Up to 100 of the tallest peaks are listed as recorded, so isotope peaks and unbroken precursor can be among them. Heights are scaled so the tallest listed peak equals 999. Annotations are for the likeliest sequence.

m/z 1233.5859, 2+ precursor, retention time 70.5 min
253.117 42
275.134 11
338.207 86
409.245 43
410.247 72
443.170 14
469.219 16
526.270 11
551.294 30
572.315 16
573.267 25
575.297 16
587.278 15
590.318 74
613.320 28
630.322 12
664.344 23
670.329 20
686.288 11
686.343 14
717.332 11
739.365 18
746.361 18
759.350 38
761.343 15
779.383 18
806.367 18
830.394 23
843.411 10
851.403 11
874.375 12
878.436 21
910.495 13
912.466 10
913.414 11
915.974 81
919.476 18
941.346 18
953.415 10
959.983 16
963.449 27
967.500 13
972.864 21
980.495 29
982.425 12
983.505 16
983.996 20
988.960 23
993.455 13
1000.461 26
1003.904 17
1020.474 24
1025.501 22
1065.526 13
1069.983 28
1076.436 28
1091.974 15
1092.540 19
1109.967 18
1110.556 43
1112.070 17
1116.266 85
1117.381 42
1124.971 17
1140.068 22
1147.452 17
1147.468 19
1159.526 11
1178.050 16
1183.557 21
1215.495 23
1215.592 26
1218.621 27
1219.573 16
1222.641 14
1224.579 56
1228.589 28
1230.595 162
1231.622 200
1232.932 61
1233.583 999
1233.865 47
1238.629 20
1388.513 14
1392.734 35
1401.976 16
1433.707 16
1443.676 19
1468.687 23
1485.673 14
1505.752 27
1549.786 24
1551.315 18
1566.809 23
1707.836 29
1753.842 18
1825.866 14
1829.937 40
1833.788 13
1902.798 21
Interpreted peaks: 1233.583: prec++, 1224.579: prec-H2O++, 1110.556: y20++, 759.350: b7, 551.294: y4, 1707.836: y15, 1076.436: b10, 1505.752: y13, 573.267: b6, 1025.501: y18++, 1092.540: y9-NH3, 739.365: y6, 1222.641: y10, 1485.673: b14, 851.403: y7-NH3
Top candidate: DMVAGVWSDDPALQLESTTQFR - probable
Modifications: none
Formula: C107H164N28O37S
Theoretical neutral mass: 2465.1533 Da
Precursor error: +1.6 ppm
Intensity explained: 37%
Bonds covered: 10 of 21
Precursor neutral mass: 2465.157 Da
Order taken from the database: D1-M2, V3-A4, G5-V6, S8-D9, P11-A12, L13-Q14, L15-E16, S17-T18, T19-R22

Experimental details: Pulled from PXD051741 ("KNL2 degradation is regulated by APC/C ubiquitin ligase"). Sampled organism(s): Arabidopsis thaliana. The sample: extract: IgG bead affinity purification, in-gel tryptic digest. Protease: trypsin. The instrument in this experiment was maXis.